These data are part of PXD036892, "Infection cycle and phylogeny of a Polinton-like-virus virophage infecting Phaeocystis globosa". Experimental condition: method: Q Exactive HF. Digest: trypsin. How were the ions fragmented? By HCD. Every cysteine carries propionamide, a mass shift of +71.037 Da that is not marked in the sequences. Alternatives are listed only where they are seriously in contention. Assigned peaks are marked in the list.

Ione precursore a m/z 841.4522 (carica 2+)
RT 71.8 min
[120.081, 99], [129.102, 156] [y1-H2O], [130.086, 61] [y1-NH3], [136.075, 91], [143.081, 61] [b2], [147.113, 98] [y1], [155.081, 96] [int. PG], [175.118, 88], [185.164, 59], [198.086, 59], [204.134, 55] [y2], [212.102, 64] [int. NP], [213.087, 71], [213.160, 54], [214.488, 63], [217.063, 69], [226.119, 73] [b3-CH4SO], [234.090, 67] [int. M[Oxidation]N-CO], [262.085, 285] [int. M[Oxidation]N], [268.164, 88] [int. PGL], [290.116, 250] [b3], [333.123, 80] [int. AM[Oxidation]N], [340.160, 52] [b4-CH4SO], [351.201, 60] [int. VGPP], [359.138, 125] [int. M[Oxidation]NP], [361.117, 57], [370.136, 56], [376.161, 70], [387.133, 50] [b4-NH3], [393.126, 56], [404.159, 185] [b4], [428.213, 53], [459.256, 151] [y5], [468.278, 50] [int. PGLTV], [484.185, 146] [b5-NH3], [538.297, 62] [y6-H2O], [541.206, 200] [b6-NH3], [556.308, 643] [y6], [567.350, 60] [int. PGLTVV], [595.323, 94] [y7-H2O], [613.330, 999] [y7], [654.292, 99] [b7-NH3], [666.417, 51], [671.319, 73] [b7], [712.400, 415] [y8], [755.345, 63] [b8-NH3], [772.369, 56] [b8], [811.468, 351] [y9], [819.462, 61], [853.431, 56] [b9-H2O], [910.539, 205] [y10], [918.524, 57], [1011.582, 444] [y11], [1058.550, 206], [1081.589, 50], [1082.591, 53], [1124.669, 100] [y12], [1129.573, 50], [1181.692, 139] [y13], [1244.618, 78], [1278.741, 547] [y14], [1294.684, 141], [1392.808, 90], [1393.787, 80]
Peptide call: AAM[Oxidation]NPGLTVVVGPPGTGK
How sure: near certain
Mods: oxidation on M3; Calculated monoisotopic mass: 1680.8869 Da; Precursor error: +1.8 ppm; From protein: RNA helicase (PANT1444_LOCUS2884, A0A7S0E248); Precursor neutral mass: 1680.890 Da